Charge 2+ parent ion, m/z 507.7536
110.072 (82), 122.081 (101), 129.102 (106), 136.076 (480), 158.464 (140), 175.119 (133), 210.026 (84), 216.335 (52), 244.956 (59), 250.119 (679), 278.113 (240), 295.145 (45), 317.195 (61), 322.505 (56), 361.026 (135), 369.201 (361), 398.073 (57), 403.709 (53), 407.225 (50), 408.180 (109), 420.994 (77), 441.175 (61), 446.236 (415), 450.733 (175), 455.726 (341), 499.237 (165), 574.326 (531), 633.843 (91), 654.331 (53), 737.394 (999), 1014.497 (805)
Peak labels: y1 at 175.119 | y3 at 317.195 | y4 at 446.236 | y5 at 574.326 | y6 at 737.394 | y6++ at 369.201 | y7++ at 450.733 | b2 at 278.113 | b3 at 441.175 | a2 at 250.119 | precursor-NH3++ at 499.237 | precursor at 1014.497 | imm. Y at 136.076
Match: NYYKEAAR
Chance of being right: 0.99
Next best: none
Modifications: none | Precursor mass error: -0.4 ppm | Matched intensity: 75% | Cleavages seen: 6 of 7 | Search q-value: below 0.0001 | Organism: Escherichia coli | Observed mass: 1013.493 Da | Stretches of unproven order: none

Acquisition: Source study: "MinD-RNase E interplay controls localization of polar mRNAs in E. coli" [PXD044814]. The sample derives from Escherichia coli. The sample: strain: chi1488 (minicell-producing); material: minicells (cell poles); extract: anti-GFP pull-down of MS2-GFP-bound RNA, on-bead tryptic digest. Digestion: trypsin. Instrument for these spectra: Q Exactive Plus. Where isotope peaks gave a fragment's charge, it was converted to its singly charged m/z.